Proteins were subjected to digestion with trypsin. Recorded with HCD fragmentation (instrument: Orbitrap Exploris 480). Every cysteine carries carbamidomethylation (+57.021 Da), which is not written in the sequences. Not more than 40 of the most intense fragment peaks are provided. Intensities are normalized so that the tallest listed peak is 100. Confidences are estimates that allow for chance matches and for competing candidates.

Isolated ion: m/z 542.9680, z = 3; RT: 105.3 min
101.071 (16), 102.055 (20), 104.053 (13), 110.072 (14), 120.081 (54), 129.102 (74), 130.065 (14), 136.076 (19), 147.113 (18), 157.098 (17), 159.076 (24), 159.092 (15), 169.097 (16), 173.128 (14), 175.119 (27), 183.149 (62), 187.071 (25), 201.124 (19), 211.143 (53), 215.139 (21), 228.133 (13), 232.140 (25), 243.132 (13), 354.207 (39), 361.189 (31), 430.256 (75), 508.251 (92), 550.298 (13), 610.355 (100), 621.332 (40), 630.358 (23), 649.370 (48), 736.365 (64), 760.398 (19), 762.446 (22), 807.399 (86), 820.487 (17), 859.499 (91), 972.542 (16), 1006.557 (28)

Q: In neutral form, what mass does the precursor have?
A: 1625.882 Da, calculated as (m/z − 1.00728) × 3.

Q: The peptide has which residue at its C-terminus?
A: That is arginine (R).

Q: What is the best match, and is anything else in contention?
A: GVDKPLPIADLFEGR
Assignment confidence: confident
Next best: nothing close

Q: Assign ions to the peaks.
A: 102.055 is Imm-E, 120.081 is Imm-F, 129.102 is a2, 157.098 is b2, 159.076 is internal AD-CO, 175.119 is y1, 183.149 is internal PL-CO, 187.071 is internal AD, 211.143 is internal PL, 232.140 is y2, 354.207 is b7++, 508.251 is y4, 610.355 is b6, 621.332 is y5, 736.365 is y6, 807.399 is y7, 820.487 is b8, 1006.557 is b10
Probable second peptide in the scan: AGVPLVLFDR [z=2] - 228.133 is b3, 550.298 is y4, 649.370 is y5, 762.446 is y6, 859.499 is y7